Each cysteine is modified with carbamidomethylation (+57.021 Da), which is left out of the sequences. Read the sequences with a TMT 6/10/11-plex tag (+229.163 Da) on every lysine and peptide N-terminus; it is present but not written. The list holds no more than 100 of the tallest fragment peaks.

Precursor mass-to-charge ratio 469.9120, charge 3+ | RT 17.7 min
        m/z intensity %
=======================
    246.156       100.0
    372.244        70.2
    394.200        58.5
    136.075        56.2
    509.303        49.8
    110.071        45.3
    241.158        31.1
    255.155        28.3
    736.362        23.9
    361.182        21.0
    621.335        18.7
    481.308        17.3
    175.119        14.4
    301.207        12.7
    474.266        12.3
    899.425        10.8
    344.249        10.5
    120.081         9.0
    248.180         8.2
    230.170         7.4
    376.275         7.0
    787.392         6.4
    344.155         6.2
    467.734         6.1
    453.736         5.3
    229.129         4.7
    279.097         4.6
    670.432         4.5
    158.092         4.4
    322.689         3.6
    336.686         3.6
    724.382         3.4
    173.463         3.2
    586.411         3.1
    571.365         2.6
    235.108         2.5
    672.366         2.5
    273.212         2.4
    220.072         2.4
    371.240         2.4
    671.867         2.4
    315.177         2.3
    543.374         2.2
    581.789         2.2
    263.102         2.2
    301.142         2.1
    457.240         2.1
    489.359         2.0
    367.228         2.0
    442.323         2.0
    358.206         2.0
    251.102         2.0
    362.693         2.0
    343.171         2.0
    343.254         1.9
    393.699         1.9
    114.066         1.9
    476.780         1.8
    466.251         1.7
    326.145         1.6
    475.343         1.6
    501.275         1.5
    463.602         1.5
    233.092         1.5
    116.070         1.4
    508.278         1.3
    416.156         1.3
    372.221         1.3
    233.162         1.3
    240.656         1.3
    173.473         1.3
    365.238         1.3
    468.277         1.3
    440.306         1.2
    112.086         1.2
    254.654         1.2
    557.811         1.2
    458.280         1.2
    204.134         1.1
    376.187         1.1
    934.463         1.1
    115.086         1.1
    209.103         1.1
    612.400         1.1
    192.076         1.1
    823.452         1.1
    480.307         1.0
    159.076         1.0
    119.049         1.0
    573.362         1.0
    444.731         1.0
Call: AAHYDFLN(+0.98)AR
Confidence: very strong
Lower-ranked matches: none close
Monoisotopic mass: 1406.7146 Da; Intensity explained: 82%; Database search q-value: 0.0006; Taxon: Chaetomium thermophilum; Order taken from the database: none
Explained peaks:
mz,ion
175.119,y1
246.156,y2
361.182,y3
474.266,y4
621.335,y5
736.362,y6
899.425,y7
301.207,b1
372.244,b2
509.303,b3
255.155,b3(2+)
672.366,b4
336.686,b4(2+)
787.392,b5
394.200,b5(2+)
934.463,b6
467.734,b6(2+)
581.789,b8(2+)
158.092,y1-NH3
229.129,y2-NH3
343.171,y3-H2O
344.155,y3-NH3
457.240,y4-NH3
273.212,a1
344.249,a2
481.308,a3
209.103,AH internal
235.108,DF-CO internal
251.102,YD-CO internal
263.102,DF internal
279.097,YD internal
376.187,DFL internal
416.156,HYD internal
110.071,imm(H)
112.086,imm(R-NH3)
120.081,imm(F)
136.075,imm(Y)
230.170,cleaved tag

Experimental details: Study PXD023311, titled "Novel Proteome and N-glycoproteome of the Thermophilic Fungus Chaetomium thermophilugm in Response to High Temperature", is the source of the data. The sample was obtained from Thermochaetoides thermophila. Conditions of this sample: strain: CGMCC 3.17990; material: mycelium; medium: CCM medium; time: 3 days growth; temperature: 30, 50 and 55 °C mixed in one TMT set; fraction: 15. Protease for the digest: trypsin. Fragmentation by HCD; spectra measured on Q Exactive Plus.